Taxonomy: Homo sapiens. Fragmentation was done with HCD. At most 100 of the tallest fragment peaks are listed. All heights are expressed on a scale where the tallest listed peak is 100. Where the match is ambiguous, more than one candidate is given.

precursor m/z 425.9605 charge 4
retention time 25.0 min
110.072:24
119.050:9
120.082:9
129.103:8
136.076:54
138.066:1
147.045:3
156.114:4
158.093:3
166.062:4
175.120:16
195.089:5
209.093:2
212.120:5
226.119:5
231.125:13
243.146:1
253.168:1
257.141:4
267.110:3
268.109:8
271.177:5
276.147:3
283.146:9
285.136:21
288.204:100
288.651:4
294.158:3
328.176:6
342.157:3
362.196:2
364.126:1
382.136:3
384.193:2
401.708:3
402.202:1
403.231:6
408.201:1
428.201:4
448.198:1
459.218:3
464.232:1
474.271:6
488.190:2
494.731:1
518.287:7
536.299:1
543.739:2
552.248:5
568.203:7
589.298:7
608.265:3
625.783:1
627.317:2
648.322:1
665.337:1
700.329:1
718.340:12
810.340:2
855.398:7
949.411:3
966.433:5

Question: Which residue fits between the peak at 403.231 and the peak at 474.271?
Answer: The peaks are 71.040 apart, matching alanine (A) with residue mass 71.037.

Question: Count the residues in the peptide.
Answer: 14 residues in total.

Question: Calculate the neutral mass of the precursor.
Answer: The calculation (m/z − 1.00728) × 4 returns 1699.813 Da.

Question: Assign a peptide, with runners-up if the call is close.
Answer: YFHGVNKHEDADIR, 99%

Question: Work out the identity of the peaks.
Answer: imm. H 110.072, imm. F 120.082, imm. Y 136.076, y1-17 158.093, y1 175.120, int. HG 195.089, int. NK 243.146, int. FH-28 257.141, int. HE 267.110, y2-17 271.177, a2 283.146, int. FH 285.136, y2 288.204, int. HGV 294.158, int. FHG 342.157, int. HED-18 364.126, int. HED 382.136, y3 403.231, int. HGVN 408.201, y7^2+ 428.201, b3 448.198, y12^3+ 464.232, y4 474.271, y5 589.298, y11^2+ 627.317, b6-18 700.329, b6 718.340, y7 855.398